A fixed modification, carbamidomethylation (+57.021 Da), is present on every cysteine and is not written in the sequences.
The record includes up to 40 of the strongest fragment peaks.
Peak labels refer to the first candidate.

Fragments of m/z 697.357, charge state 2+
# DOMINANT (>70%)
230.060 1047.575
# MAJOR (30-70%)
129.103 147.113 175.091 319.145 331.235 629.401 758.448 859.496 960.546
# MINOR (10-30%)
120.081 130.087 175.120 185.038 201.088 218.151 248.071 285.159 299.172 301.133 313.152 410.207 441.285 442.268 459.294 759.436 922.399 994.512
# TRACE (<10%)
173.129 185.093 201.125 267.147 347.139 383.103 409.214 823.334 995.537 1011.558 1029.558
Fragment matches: 1047.575 [y10]; 230.060 [b2-H2O]; 960.546 [y9]; 629.401 [y6]; 859.496 [y8]; 319.145 [a3]; 758.448 [y7]; 129.103 [y1-H2O]; 331.235 [y3]; 147.113 [y1]; 218.151 [y2]; 459.294 [y4]; 442.268 [y4-NH3]; 248.071 [b2]; 441.285 [y4-H2O]; 299.172 [internal GIQ]; 130.087 [y1-NH3]; 1029.558 [y10-H2O]; 347.139 [b3]; 201.125 [y2-NH3]
Peptide call: SCVSTTEGIQLAK (prob. 99%)
PTMs: only the fixed ones; Backbone bonds with an ion: 10 of 12; Taxon: Homo sapiens

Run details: Organism of origin: Homo sapiens. Dissociation method: HCD.